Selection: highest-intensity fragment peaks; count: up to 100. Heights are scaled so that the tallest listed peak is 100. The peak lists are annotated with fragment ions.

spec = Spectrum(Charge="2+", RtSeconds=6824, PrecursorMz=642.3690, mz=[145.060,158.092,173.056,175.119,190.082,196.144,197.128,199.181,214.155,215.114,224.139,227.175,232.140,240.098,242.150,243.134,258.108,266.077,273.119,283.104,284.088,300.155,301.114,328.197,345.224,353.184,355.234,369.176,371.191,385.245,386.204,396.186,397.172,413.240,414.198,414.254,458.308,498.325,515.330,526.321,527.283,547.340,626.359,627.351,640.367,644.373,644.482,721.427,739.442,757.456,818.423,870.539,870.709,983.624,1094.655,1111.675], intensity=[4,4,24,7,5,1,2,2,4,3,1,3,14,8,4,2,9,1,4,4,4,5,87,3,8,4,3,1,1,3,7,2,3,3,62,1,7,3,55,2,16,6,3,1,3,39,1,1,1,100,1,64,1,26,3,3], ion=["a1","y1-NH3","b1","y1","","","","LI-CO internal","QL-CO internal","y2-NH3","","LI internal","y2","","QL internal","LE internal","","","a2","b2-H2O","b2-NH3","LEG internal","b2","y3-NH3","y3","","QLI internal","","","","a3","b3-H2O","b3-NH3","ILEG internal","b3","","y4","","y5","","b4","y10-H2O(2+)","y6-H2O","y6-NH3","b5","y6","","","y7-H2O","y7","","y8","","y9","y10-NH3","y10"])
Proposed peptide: [Carbamyl]-EQLILEGLLGR
ID confidence: 0.90
Molecular formula: C56H98N16O18 | Error: -0.8 ppm | Bonds covered: 10 of 10 | Protein: Protein deacetylase HDAC6 (Hdac6, A0A8I6GM68) | Position in protein: 116-126 | Species: Rattus norvegicus | Precursor neutral mass: 1282.723 Da | Residues whose order the peaks leave open: none

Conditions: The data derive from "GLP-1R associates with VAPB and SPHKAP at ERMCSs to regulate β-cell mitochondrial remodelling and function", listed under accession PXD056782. The sample under study is from Rattus norvegicus. Recorded for this sample: material: beta cell line (insulinoma cells); extract: anti-FLAG co-immunoprecipitate, on-bead tryptic digest. Digestion of the proteins employed trypsin. The fragmentation method was HCD, and the measurements were made on Q Exactive.